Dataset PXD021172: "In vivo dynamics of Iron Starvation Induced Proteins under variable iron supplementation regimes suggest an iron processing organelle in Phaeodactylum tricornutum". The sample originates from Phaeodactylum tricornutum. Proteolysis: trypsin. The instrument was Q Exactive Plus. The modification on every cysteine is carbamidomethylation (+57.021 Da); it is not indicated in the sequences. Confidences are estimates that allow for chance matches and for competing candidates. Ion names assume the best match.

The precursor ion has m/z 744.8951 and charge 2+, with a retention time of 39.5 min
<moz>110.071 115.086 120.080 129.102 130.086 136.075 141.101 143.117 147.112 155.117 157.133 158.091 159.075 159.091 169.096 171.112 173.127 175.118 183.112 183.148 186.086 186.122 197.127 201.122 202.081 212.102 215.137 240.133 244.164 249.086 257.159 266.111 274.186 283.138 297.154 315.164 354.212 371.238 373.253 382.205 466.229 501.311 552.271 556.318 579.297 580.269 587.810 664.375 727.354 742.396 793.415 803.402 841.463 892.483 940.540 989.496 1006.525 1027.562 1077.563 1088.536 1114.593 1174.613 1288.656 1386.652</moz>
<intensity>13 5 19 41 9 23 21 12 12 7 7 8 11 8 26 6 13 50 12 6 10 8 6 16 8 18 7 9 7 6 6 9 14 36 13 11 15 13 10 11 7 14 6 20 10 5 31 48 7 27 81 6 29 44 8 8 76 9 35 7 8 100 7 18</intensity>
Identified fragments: 136.075 is immonium Y; 141.101 is int. PA-CO; 158.091 is y1-NH3; 169.096 is int. PA; 173.127 is a2; 175.118 is y1; 183.112 is b2-H2O; 186.086 is int. AN; 201.122 is b2; 202.081 is int. SN; 212.102 is int. NP; 257.159 is y2-NH3; 274.186 is y2; 283.138 is int. NPA; 297.154 is b3-H2O; 315.164 is b3; 373.253 is y3; 382.205 is int. PANV; 466.229 is b5-NH3; 501.311 is y4; 579.297 is y10-NH3++; 580.269 is b6-NH3; 587.810 is y10++; 664.375 is y5; 793.415 is y6; 892.483 is y7; 989.496 is y8-NH3; 1006.525 is y8; 1077.563 is y9; 1174.613 is y10; 1288.656 is y11
Best match: LSNPANVEYQVVR, probability 0.99
PTMs: none
Formula: C65H105N19O21
Theoretical neutral mass: 1487.7732 Da
Error: +1.6 ppm
Bond coverage: 11 of 12
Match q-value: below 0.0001
Protein's organism: Phaeodactylum tricornutum
Stretches of unproven order: L1-S2